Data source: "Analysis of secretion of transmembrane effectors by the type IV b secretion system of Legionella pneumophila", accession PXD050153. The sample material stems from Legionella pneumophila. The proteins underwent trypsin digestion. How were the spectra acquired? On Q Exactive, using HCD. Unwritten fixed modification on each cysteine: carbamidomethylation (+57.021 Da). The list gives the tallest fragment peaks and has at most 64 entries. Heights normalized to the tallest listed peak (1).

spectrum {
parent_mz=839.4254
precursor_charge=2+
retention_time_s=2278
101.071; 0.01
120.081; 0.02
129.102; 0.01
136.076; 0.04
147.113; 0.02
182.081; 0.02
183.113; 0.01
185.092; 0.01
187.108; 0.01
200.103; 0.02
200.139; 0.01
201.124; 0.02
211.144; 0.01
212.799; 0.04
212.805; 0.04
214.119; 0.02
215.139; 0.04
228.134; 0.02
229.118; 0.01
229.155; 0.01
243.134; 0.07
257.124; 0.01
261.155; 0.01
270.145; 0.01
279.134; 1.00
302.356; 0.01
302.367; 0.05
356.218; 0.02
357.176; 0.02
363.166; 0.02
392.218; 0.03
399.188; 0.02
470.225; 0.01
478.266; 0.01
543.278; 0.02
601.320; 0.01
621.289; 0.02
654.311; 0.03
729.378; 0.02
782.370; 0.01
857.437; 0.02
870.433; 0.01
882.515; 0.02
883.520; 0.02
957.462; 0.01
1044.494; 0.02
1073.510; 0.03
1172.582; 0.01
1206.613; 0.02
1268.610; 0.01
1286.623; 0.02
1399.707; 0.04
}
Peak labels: y1 +Y (182.081); y2 +P (279.134); y3 +L (392.218); b2 +IE (243.134); b3 +L (356.218); b6 +SSA (601.320); b7 +Q (729.378); b8 +Q (857.437); b10 +TD (1073.510); b11 +V (1172.582); b12 +N (1286.623); b13 +L (1399.707); b12-H2O (1268.610); a2 (215.139); int LS-H2O (183.113); int AQ (200.103); int NL-CO (200.139); int LS (201.124); int LP (211.144); int VN (214.119); int NL (228.134); int QQ (257.124); Imm-Q (101.071); Imm-Y (136.076)
Potential peptides:
1. IELSSAQQTDVNLPY | near certain
Elemental formula: C73H116N18O27
Calculated monoisotopic mass: 1676.8257 Da
Backbone bonds with an ion: 10 of 14
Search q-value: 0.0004
Measured neutral mass: 1676.836 Da
Specificity: one end was not made by the enzyme